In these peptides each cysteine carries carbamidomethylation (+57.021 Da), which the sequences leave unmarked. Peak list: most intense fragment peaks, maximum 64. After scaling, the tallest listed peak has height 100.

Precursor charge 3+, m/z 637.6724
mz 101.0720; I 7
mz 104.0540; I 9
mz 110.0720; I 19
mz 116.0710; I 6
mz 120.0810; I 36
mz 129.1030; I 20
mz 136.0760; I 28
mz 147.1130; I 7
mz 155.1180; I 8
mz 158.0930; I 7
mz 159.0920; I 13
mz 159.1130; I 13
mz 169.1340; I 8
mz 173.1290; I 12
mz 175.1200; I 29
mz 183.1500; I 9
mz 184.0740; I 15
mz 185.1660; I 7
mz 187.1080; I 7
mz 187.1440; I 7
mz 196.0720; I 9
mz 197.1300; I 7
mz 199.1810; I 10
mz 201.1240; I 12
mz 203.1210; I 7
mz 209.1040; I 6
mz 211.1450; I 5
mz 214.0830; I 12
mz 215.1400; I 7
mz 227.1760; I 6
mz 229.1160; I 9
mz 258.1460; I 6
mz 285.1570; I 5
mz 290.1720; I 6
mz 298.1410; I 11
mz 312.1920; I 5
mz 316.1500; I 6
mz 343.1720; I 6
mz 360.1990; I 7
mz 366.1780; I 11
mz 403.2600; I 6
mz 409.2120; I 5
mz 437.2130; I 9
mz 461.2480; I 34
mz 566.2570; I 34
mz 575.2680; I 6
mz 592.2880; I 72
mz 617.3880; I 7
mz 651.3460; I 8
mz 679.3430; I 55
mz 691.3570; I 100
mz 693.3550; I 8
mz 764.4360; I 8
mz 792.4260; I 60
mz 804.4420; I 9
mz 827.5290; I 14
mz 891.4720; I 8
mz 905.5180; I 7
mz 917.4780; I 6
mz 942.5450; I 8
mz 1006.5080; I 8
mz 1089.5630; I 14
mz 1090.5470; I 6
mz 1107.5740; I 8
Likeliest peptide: LDHAELILDSIVMTNAR, 99%
Modified residues: none
Calculated mass: 1909.9931 Da
Mass error: +1.2 ppm
Explained intensity: 64%
Bonds covered: 14 of 16
Protein match: Uncharacterized protein (NCU07363, Q7S0C0)
Annotation:
y1: 175.12
y3: 360.20
y4: 461.25
y5: 592.29
y6: 691.36
y7: 804.44
y8: 891.47
y9: 1006.51
b2: 229.12
b3: 366.18
b4: 437.21
b5: 566.26
b6: 679.34
b7: 792.43
b8: 905.52
b10: 1107.57
y1-NH3: 158.09
y3-NH3: 343.17
y5-NH3: 575.27
b10-H2O: 1089.56
a2: 201.12
a6: 651.35
a7: 764.44
internal LI-CO: 199.18
internal HA: 209.10
internal LI: 227.18
internal LDS-H2O: 298.14
internal LDS: 316.15
Imm-M: 104.05
Imm-H: 110.07

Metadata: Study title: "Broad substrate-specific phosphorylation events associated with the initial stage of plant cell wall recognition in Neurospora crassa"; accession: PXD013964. The sample originates from Neurospora crassa. The sample: strain: FGSC 2489; genotype: wild type; medium: Vogel's salts, pre-grown on 2% sucrose; treatment: cellobiose; dose: 0.5%; time: 2 minute. Proteolysis was carried out with trypsin. Measured on Q Exactive.